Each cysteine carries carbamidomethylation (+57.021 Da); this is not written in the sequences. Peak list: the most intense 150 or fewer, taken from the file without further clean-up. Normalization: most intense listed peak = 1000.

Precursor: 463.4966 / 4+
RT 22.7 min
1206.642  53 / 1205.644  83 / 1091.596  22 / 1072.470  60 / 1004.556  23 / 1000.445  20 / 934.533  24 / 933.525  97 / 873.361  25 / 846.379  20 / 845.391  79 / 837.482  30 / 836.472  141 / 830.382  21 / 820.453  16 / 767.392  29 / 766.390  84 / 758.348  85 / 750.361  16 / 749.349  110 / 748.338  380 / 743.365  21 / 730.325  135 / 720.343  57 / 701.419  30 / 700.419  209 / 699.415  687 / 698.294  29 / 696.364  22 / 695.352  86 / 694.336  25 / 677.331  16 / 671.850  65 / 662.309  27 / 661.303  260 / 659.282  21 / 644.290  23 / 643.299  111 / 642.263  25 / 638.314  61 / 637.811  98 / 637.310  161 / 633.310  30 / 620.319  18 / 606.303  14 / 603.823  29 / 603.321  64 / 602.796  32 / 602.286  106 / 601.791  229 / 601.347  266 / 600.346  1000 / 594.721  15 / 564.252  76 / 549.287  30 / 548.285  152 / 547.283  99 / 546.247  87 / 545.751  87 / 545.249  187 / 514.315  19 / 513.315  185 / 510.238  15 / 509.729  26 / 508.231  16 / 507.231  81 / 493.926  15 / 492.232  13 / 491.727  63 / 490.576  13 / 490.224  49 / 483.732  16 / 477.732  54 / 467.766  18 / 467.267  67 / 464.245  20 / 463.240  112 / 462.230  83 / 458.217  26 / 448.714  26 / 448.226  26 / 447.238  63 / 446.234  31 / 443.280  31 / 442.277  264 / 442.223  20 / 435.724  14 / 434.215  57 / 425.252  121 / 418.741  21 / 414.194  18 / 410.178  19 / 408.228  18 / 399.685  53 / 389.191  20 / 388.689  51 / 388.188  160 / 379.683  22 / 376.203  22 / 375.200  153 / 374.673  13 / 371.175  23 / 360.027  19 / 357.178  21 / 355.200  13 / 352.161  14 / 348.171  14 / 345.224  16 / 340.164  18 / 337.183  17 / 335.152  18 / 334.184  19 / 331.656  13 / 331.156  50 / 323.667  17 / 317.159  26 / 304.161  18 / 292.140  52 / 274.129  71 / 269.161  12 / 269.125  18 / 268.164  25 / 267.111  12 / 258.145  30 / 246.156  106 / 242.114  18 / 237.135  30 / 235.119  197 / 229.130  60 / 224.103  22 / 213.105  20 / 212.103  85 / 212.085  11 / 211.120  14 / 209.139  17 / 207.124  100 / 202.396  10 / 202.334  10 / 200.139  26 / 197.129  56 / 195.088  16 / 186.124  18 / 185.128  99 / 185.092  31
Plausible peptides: {"AVSPGPHGGSAPHVSAPVAR": "high, 99%"}
Chemical formula: C80H127N27O24 | Calculated monoisotopic mass: 1849.9547 Da | Matched intensity: 41% | Cleavages seen: 14 of 19 | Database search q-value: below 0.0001 | Taxon: Leishmania mexicana | Neutral mass: 1849.957 Da
Annotated peaks: y2 (246.156); y3 (345.224); y4 (442.277); y5 (513.315); y6 (600.346); y7 (699.415); y8 (836.472); y8^2+ (418.741); y9 (933.525); y9^2+ (467.267); y10 (1004.556); y11 (1091.596); y13 (1205.644); y13^2+ (603.321); y14^2+ (671.850); b3 (258.145); b4 (355.200); b7^2+ (323.667); y2-NH3 (229.130); y4-NH3 (425.252); internal SPG-H2O (224.103); internal SPG (242.114); internal APV (268.164); internal GPH (292.140); internal PGPH (389.191); internal PHGGSA (507.231); y4 isotope (443.280); y9^2+ isotope (467.766); internal PHGGSA isotope (508.231); y5 isotope (514.315); y6 isotope (601.347); y13^2+ isotope (603.823); y7 isotope (700.419); y7 2nd isotope (701.419); y8 isotope (837.482); y9 isotope (934.533); y13 isotope (1206.642)
Probably mixed in: GTAFTAAER, 2+, precursor 462.23. Ions: y2 (304.161); y3 (375.200); y4 (446.234); y5 (547.283); b8 (749.349)

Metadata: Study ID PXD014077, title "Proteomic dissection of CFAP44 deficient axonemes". The sample under study is from Leishmania mexicana MHOM/GT/2001/U1103. The study asks how loss of the axonemal protein CFAP44 changes the protein composition of the Leishmania mexicana flagellar axoneme. Flagellar skeletons were purified from CFAP44 knockout promastigotes and the parental Cas9 T7 line and compared by label-free quantitative proteomics. Sample conditions: strain: MHOM/GT/2001/U1103 Cas9 T7; material: flagellar skeletons (axonemes) of promastigotes; genotype: parental (Cas9 T7); extract: detergent- and salt-insoluble flagellar skeleton fraction. Protease for the digest: trypsin. How were the spectra acquired? On Q Exactive, using HCD.